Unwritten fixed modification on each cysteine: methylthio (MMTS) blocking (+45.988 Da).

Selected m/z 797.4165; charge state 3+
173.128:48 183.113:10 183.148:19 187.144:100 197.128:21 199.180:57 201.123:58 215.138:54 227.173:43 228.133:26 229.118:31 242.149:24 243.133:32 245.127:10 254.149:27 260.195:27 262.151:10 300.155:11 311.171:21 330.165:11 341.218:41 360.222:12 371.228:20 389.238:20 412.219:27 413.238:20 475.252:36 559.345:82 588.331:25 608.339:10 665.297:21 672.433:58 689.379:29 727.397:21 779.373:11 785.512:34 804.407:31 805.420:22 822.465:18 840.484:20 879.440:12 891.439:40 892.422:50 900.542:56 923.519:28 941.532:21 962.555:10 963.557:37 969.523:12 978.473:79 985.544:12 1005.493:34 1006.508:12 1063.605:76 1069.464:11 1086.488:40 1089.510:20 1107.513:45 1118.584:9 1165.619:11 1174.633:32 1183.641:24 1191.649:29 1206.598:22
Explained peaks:
260.20: y2 +IK
389.24: y3 +E
559.35: y5 +GL
672.43: y6 +L
785.51: y7 +I
900.54: y8 +D
1063.61: y9 +Y
1191.65: y10 +Q
227.17: b2 +II
341.22: b3 +N
727.40: b7
1086.49: b10 +DDE
371.23: y3-H2O
1174.63: y10-NH3
1069.46: b10-NH3
199.18: a2
300.16: int(LGE)
413.24: int(LGLE)
Sequence: IINLGESDDEIQYDILGLEIK
Assignment confidence: confident
PTMs: none | Theoretical neutral mass: 2389.2264 Da | Precursor mass error: +0.5 ppm | Cleavages seen: 12 of 20 | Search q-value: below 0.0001 | Stretches of unproven order: L4-S7, D8-E10, G17-L18, I20-K21

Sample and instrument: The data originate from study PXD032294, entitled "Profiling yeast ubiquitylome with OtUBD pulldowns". This sample is of Saccharomyces cerevisiae origin. The study tests an affinity resin built from a high-affinity ubiquitin-binding domain (OtUBD) for enriching ubiquitylated proteins from budding yeast lysates. One experiment compares OtUBD resin with a control resin under native and denaturing lysis. A second compares OtUBD-enriched ubiquitylomes of wild-type yeast with E3 ligase deletion strains (bre1Δ, pib1Δ) by label-free quantitation. Recorded for this sample: material: whole cell lysate, affinity pulldown eluate; medium: YPD; time: mid-exponential phase. Protein cleavage by trypsin. Instrument: Q Exactive.